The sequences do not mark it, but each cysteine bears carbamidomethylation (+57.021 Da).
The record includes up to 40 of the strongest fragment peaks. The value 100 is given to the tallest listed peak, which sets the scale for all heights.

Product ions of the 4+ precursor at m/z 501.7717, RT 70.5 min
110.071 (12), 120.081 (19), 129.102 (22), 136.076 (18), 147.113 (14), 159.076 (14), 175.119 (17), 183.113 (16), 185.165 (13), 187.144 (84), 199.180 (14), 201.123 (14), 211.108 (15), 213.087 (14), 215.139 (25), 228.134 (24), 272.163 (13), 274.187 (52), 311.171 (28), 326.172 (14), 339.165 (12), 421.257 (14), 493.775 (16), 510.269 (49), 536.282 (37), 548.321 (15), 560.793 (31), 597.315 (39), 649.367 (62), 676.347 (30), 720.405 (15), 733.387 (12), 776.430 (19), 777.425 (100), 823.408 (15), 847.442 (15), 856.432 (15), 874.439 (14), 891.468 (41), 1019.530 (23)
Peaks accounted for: 110.071 (immonium H) | 175.119 (y1) | 187.144 (a2) | 215.139 (b2) | 326.172 (internal LPD) | 597.315 (y16(3+)) | 676.347 (y12(2+))
Possible peptides:
- TLPDLIHEGRDVIANGQR | 0.50

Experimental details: Protein cleavage by trypsin. Fragment spectra were generated by HCD and measured on Orbitrap Exploris 480.